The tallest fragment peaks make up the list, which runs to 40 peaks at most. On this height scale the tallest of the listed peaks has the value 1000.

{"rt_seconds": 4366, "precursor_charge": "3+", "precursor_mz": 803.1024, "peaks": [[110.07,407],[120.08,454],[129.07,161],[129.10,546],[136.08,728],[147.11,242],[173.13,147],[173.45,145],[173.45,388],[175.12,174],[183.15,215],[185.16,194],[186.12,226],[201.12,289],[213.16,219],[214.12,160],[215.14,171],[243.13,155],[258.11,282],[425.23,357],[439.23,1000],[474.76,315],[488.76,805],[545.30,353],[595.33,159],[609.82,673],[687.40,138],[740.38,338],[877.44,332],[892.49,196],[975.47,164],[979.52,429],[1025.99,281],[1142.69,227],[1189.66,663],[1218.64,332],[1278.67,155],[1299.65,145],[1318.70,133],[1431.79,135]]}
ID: ATRPWQHVLEPLSGYLQVGQK - very likely
Modified residues: none
Molecular formula: C110H171N31O30
Theoretical neutral mass: 2406.2808 Da
Precursor error: +1.9 ppm
Explained intensity: 68%
Cleavages seen: 8 of 20
Organism: Sulfurospirillum multivorans
Stretches of unproven order: A1-Q6, P11-L12, G14-Q20
Peaks accounted for: 110.07 imm(H), 129.10 y1-18, 136.08 imm(Y), 147.11 y1, 173.13 internal-LS-28, 185.16 internal-VL-28, 201.12 internal-LS, 213.16 internal-VL, 215.14 internal-LE-28, 243.13 internal-LE, 439.23 b7^2, 488.76 b8^2, 545.30 b9^2, 595.33 y11^2, 609.82 b10^2, 740.38 b6, 877.44 b7, 892.49 y8, 979.52 y9, 1189.66 y11, 1218.64 b10, 1318.70 y12, 1431.79 y13

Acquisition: The study covers Sulfurospirillum multivorans and Sulfurospirillum cavolei NBRC 109482. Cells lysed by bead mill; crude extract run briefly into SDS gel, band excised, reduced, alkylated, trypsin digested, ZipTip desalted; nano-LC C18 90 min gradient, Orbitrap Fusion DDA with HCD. Recorded for this sample: material: cells; extract: crude extract, short SDS gel cleanup. Proteins were cut into peptides with trypsin. Fragmentation by HCD; spectra measured on Orbitrap Fusion.